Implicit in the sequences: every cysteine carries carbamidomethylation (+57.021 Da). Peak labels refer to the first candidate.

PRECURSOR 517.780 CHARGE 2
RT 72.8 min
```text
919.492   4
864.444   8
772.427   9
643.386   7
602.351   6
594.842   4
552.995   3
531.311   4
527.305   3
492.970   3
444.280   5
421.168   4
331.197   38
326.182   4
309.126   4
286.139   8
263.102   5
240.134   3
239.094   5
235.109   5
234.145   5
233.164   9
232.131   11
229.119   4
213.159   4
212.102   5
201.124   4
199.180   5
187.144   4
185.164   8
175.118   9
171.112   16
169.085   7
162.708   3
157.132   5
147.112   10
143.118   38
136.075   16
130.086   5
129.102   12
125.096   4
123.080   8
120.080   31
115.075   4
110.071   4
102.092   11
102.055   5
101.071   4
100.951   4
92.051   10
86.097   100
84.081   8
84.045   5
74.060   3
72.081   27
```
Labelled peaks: imm(L/I) 86.10; a2 143.12; y3 331.20; imm(F) 120.08; b2 171.11; y1-H2O 129.10; y1 147.11; b3 286.14; imm(K-NH3) 84.08; y8 864.44; y6 602.35; internal DF-CO 235.11; y1-NH3 130.09; internal DF 263.10; y4 444.28; y2 234.15; internal SI 201.12; internal LD 229.12; internal DFAS 421.17; y5 531.31
Candidate sequences:
1. GLDFASIPSK | 0.99
Mods: none | Chemical formula: C47H75N11O15 | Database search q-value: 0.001 | Precursor neutral mass: 1033.545 Da | Specificity: one end was not made by the enzyme | Order taken from the database: G1-L2

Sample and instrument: Sample conditions: organism: bacterioplankton community (unclassified bacteria); material: seawater, 0.2-3 µm filter fraction (free-living bacteria); setting: coastal North Sea, 1 m depth, spring phytoplankton bloom; time: sampling day 7; time of day: 9 pm (late); fraction: gel slice 20. Proteins were digested with trypsin. Instrument: Q Exactive (fragmentation by HCD).